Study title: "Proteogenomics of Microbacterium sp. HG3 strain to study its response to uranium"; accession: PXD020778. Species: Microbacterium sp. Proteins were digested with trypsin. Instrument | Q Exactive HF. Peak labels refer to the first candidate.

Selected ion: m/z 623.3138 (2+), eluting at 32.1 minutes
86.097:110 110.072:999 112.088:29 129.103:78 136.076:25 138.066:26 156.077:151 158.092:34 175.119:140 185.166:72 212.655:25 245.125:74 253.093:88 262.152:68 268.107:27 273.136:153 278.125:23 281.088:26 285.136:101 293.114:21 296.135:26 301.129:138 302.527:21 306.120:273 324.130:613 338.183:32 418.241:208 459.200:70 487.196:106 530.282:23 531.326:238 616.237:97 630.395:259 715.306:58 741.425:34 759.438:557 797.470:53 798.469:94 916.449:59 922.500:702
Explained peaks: [(110.072, "imm(H)"), (922.500, "y_8"), (324.130, "b_3"), (759.438, "y_7"), (306.120, "b_3-H2O"), (630.395, "y_6"), (531.326, "y_5"), (418.241, "y_4"), (273.136, "HY-CO internal"), (175.119, "y_1"), (301.129, "HY internal"), (86.097, "imm(L/I)"), (487.196, "b_4"), (616.237, "b_5"), (253.093, "DH internal"), (245.125, "y_2-NH3"), (459.200, "a_4"), (262.152, "y_2"), (715.306, "b_6"), (741.425, "y_7-H2O"), (158.092, "y_1-NH3"), (112.088, "imm(R-NH3)"), (296.135, "a_3"), (136.076, "imm(Y)"), (530.282, "y_9²⁺"), (293.114, "YE internal")]
Candidates:
1. ADHYEVLGVSR [99%]
Mods: none
Monoisotopic mass: 1244.6149 Da
Measured neutral mass: 1244.613 Da
Stretches of unproven order: A1-D2, G8-V9